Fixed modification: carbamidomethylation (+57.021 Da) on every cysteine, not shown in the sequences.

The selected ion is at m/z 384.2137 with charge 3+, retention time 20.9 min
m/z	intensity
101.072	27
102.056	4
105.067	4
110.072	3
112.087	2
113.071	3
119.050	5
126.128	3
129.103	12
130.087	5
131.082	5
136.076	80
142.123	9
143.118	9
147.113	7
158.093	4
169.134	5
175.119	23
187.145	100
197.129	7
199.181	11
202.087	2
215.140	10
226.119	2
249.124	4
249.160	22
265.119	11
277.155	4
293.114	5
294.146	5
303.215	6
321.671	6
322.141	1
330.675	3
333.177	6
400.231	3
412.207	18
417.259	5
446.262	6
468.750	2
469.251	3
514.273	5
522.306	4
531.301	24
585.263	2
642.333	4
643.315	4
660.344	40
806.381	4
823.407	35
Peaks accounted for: none
Peptide call: no confident match

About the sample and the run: This sample is of Equus caballus origin. Sample conditions: material: synovial fluid; extract: native (no depletion). Digestion of the proteins employed trypsin. The mass spectrometer was Q Exactive.